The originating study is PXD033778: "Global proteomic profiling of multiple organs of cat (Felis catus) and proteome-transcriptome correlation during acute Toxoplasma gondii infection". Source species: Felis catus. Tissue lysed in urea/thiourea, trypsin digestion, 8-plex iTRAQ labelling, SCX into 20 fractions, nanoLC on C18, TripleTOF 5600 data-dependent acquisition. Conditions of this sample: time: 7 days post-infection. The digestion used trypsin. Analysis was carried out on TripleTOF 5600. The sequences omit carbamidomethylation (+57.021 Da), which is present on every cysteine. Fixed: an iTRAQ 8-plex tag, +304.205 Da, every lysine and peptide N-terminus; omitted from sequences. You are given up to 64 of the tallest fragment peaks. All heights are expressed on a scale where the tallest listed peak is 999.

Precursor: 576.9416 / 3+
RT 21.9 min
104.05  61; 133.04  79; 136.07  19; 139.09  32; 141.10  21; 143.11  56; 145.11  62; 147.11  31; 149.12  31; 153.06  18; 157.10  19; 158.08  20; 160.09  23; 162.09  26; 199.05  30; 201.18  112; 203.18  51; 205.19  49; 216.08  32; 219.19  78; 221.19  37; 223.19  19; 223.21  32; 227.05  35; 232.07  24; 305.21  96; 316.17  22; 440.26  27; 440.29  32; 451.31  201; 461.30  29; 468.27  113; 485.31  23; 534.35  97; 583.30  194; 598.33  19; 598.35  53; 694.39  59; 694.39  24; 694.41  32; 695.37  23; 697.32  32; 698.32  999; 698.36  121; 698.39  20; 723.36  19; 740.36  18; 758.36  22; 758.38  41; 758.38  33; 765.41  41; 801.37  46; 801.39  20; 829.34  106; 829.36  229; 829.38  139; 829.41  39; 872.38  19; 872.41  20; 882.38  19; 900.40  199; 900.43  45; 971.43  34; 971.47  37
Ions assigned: 698.32 b3 | 829.36 b4 | 451.31 y1 | 900.40 b5 | 583.30 b2 | 468.27 b1 | 534.35 y2-CH4SO | 305.21 intact tag | 104.05 Imm-M | 598.35 y2 | 801.37 a4 | 765.41 y4-CH4SO | 829.41 y4 | 971.43 b6 | 758.38 y3 | 232.07 int. AC | 872.41 a5 | 882.38 b5-H2O | 136.07 Imm-Y | 740.36 y3-H2O
Proposed peptide: YDDMAACM[Oxidation]K
Certainty: 0.99
Modifications: oxidation on M8 | Molecular formula: C58[13C]14H117N17[15N]2O23S3 | Precursor error: -6.5 ppm | Intensity explained: 58% | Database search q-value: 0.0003 | From protein: 14-3-3 domain-containing protein (YWHAZ, A0ABI7YC41) | Taxon: Felis catus | Stretches of unproven order: none